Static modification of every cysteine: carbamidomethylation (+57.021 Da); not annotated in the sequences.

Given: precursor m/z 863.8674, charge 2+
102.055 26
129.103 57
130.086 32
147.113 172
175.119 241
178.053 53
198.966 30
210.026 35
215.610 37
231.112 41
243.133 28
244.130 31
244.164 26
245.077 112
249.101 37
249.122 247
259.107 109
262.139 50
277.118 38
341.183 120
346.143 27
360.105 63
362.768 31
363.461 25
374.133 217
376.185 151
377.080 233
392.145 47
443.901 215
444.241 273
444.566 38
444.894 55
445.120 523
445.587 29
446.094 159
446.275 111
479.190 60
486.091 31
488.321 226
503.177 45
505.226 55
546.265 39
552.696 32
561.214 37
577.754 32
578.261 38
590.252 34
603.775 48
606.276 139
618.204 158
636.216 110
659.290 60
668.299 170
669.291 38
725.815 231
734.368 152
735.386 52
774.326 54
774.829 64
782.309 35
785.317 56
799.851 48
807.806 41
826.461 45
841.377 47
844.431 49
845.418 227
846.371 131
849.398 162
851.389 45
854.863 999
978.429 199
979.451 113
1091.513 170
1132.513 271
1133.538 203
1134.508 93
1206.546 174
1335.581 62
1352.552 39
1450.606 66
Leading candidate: EFDEDLEDKTENDK, 0.99
PTMs: none
Molecular formula: C71H107N17O33
Intensity explained: 50%
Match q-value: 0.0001
Peak identities:
* 102.06 = a1
* 129.10 = y1-H2O
* 130.09 = y1-NH3
* 147.11 = y1
* 243.13 = int LE
* 244.13 = y2-H2O
* 245.08 = int DE
* 249.12 = a2
* 259.11 = b2-H2O
* 262.14 = y2
* 277.12 = b2
* 360.11 = int DED
* 374.13 = b3-H2O
* 376.19 = y3
* 392.15 = b3
* 503.18 = b4-H2O
* 505.23 = y4
* 546.27 = y9 2+
* 603.78 = y10 2+
* 606.28 = y5
* 618.20 = b5-H2O
* 636.22 = b5
* 659.29 = y11-H2O 2+
* 668.30 = y11 2+
* 725.82 = y12 2+
* 734.37 = y6
* 782.31 = b13-NH3 2+
* 849.40 = y7
* 854.86 = precursor-H2O 2+
* 978.43 = y8
* 1091.51 = y9
* 1206.55 = y10
* 1335.58 = y11
* 1450.61 = y12

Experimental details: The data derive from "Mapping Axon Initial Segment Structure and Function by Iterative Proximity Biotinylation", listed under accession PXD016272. This sample is of Rattus norvegicus origin. For digestion, trypsin was used. Dissociation method: HCD.